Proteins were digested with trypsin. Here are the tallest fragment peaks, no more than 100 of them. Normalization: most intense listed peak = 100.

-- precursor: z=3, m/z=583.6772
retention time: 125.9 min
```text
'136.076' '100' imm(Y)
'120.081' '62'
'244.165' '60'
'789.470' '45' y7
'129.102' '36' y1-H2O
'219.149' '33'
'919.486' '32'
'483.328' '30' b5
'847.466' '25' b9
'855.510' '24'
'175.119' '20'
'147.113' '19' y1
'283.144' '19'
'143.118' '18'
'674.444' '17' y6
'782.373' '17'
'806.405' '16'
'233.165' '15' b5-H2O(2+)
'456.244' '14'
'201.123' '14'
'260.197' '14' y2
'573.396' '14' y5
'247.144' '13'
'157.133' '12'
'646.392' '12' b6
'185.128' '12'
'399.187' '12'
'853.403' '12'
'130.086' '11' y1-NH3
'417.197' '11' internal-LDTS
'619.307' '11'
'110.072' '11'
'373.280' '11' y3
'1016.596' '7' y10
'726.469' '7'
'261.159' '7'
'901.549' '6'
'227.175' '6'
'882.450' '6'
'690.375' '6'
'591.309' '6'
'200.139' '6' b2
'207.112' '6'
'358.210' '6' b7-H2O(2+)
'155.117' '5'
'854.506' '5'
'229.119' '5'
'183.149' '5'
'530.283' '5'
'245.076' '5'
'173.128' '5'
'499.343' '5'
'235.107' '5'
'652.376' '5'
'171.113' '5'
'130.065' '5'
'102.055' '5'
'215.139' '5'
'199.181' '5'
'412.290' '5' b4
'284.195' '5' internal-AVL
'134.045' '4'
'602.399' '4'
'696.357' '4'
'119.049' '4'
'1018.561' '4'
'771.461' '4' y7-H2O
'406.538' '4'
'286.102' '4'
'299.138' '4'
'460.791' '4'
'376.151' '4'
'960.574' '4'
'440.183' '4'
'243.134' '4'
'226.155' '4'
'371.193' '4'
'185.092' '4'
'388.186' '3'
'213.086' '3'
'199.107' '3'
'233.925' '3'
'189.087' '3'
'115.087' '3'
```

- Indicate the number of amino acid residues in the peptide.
  Its length is 17 residues.

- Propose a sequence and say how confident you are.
  KAVLAYSGGLDTSIILK (secure, 99%)

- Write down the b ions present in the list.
  b2, b4, b5, b6 and b9.

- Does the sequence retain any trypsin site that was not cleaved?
  1: after K1.

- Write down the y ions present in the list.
  y1, y2, y3, y5, y6, y7 and y10.